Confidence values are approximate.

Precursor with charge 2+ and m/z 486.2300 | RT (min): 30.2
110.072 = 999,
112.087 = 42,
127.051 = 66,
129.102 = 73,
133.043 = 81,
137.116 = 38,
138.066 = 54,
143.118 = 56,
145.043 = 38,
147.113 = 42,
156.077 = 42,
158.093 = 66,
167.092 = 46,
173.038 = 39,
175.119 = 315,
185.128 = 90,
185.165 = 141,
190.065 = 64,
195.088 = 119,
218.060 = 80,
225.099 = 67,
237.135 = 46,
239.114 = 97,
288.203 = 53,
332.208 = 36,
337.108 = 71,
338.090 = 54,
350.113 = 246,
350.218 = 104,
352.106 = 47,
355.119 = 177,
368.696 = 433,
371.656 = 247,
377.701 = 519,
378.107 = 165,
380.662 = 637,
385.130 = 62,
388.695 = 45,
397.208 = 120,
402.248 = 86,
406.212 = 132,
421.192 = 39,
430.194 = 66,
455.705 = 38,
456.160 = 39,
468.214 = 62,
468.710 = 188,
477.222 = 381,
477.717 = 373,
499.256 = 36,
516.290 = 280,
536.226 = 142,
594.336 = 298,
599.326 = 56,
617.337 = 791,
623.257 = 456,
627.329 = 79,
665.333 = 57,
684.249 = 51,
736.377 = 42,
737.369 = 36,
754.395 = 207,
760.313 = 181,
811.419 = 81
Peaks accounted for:
H immonium	110.072
y5	617.337
y6(2+)	377.701
y6-18(2+)	368.696
prec-18(2+)	477.222
prec-17(2+)	477.717
y1	175.119
y4	516.290
y6	754.395
b3	355.119
y7(2+)	406.212
y7-18(2+)	397.208
internal GH	195.088
internal HT	239.114
y3	402.248
a1	133.043
y7	811.419
b2	218.060
b3-18	337.108
y1-17	158.093
a2	190.065
y5-18	599.326
y2	288.203
b6	684.249
internal GH-28	167.092
R-17 immonium	112.087
y6-17	737.369
Top candidate: C(cam)GHTNNLR [near certain]
PTMs: carbamidomethylation on C1; Chemical formula: C37H62N16O13S; Matched intensity: 58%; Bond coverage: 7 of 7; Source protein: Ubiquitin-ribosomal protein eL40 fusion protein (UBA52, P62987); Position in protein: 115-122; Residues the ladder does not order: none

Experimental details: The sample was sourced from Homo sapiens. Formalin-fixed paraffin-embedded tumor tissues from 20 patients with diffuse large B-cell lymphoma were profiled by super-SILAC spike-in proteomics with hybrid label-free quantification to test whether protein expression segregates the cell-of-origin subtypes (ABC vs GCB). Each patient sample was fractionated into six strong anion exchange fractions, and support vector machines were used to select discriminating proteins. Conditions of this sample: material: formalin-fixed paraffin-embedded tumor tissue; clinical group: diffuse large B-cell lymphoma; mixed: patient tumor and super-SILAC cell line standard; extract: tryptic peptides, strong anion exchange fractionation. Digestion was done with trypsin. Fragmentation by HCD.